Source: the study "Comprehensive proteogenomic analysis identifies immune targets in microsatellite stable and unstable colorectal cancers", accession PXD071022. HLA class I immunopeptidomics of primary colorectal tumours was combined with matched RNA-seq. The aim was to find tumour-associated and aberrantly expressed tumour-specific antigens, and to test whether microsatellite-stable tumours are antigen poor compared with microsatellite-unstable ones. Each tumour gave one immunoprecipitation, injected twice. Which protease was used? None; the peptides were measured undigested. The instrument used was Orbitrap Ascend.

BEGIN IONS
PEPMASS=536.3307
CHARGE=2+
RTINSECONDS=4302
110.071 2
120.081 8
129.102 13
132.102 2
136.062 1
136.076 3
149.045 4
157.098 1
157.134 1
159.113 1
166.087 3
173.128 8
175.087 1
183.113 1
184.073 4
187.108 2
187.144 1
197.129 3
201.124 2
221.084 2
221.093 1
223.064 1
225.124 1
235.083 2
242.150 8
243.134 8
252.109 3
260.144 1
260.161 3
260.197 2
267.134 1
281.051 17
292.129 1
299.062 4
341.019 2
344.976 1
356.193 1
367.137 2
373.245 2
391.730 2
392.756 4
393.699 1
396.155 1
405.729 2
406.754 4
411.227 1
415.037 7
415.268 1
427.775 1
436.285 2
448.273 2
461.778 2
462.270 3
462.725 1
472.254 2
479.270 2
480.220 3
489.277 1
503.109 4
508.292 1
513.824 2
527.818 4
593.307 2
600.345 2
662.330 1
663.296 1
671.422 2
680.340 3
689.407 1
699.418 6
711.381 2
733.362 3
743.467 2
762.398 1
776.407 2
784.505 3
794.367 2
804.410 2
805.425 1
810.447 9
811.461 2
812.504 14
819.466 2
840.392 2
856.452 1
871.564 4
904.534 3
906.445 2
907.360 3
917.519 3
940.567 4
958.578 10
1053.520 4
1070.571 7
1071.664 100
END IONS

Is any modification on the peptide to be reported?
No, none.

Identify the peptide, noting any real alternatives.
* SLRDKVLQL: firm, 99%

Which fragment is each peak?
132.102,y1
260.161,y2
373.245,y3
201.124,b2
472.254,b4
600.345,b5
699.418,b6
812.504,b7
406.754,b7²⁺
940.567,b8
242.150,y2-H2O
243.134,y2-NH3
183.113,b2-H2O
461.778,b8-H2O²⁺
462.270,b8-NH3²⁺
173.128,a2
671.422,a6
784.505,a7
527.818,p-NH3²⁺
Likely interfering peptide: NHDIISMKL, charge 2, m/z 535.79; its peaks: b2 252.109, y2 260.197, b3 367.137, b4 480.220, b5 593.307, b6 680.340, y7 819.466